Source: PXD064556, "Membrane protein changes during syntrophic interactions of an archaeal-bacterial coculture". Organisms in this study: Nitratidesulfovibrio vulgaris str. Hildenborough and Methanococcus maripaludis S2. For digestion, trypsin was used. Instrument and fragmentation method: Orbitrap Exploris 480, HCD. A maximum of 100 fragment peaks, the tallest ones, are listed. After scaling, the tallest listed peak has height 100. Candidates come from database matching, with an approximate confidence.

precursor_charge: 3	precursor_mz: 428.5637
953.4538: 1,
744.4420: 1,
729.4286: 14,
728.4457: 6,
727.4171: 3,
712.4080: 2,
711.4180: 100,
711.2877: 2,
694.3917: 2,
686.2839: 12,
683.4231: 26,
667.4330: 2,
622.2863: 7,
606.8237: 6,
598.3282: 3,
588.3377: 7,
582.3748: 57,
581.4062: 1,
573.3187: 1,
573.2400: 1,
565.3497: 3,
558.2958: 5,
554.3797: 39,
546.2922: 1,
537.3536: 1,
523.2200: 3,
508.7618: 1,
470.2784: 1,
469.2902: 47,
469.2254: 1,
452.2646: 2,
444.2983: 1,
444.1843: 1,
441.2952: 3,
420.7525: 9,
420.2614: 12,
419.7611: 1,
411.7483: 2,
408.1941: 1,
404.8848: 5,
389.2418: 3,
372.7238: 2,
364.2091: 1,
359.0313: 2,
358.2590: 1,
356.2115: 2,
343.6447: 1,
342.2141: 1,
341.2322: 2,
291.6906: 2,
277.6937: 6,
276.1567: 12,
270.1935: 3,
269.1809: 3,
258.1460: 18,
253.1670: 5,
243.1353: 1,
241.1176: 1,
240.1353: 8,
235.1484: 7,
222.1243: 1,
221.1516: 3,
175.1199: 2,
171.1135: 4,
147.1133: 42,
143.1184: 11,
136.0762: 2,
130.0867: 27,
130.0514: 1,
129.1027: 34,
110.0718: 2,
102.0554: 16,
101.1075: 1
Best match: APVRNEADNGLK [90%]
Mods: none | Chemical formula: C53H90N18O19 | Monoisotopic mass: 1282.6630 Da | Matched intensity: 22% | Backbone bonds with an ion: 5 of 11 | From protein: Peptidyl-prolyl cis-trans isomerase (ppiB-1, Q72FD0) | Residues: 66-77 | Organism: Nitratidesulfovibrio vulgaris | Observed mass: 1282.669 Da | Residues the ladder does not order: R4-A7, D8-L11
Matched peaks: 147.1133 is y(1); 546.2922 is y(5); 508.7618 is y(9)²⁺; 558.2958 is y(10)²⁺; 606.8237 is y(11)²⁺; 404.8848 is y(11)³⁺; 129.1027 is y(1)-H2O; 130.0867 is y(1)-NH3; 101.1075 is imm K; 102.0554 is imm E